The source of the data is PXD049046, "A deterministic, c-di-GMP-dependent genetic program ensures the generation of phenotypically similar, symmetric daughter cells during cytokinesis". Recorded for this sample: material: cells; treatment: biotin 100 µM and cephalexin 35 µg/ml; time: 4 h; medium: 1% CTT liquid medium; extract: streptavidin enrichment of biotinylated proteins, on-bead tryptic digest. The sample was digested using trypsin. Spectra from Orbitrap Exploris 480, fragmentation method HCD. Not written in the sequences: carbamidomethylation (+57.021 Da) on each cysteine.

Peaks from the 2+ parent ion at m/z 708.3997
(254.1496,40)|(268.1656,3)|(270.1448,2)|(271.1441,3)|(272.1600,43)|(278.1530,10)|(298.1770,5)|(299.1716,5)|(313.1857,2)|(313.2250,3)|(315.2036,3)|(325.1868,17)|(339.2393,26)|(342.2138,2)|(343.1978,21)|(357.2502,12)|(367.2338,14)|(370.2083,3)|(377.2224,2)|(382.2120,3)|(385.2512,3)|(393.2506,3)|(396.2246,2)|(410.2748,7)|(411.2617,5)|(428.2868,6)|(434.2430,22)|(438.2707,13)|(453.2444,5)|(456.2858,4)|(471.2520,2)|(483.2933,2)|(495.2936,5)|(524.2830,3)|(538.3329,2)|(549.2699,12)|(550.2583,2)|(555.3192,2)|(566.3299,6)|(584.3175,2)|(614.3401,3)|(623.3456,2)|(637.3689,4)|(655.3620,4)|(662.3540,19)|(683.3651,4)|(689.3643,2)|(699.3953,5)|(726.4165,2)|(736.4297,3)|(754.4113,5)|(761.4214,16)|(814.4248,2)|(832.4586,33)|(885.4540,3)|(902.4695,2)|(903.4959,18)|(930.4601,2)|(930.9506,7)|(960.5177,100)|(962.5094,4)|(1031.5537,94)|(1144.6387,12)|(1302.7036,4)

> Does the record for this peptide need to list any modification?
No, there is none to report.

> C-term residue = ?
Lysine (K)

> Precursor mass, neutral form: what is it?
In daltons, 1414.785, from (m/z − 1.00728) × 2.

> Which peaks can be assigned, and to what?
* 278.1530 = y2
* 377.2224 = y3
* 434.2430 = y4
* 549.2699 = y5
* 662.3540 = y6
* 761.4214 = y7
* 832.4586 = y8
* 903.4959 = y9
* 960.5177 = y10
* 1031.5537 = y11
* 1144.6387 = y12
* 623.3456 = y13++
* 1302.7036 = y14
* 272.1600 = b3
* 456.2858 = b5
* 614.3401 = y13-H2O++
* 254.1496 = b3-H2O
* 367.2338 = b4-H2O
* 438.2707 = b5-H2O
* 495.2936 = b6-H2O
* 566.3299 = b7-H2O
* 637.3689 = b8-H2O
* 736.4297 = b9-H2O
* 428.2868 = a5
* 699.3953 = parent-H2O++
* 299.1716 = int(GAAV)
* 313.1857 = int(IAGA)
* 343.1978 = int(GTIA)

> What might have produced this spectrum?
- LGTIAGAAVLDGVMK: 0.99

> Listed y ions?
y2, y3, y4, y5, y6, y7, y8, y9, y10, y11, y12, y13 and y14.

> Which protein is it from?
Translation initiation factor IF-2 (infB, Q1DAM6), residues 991 to 1005.

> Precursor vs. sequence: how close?
Computed m/z 708.4000, giving -0.4 ppm error.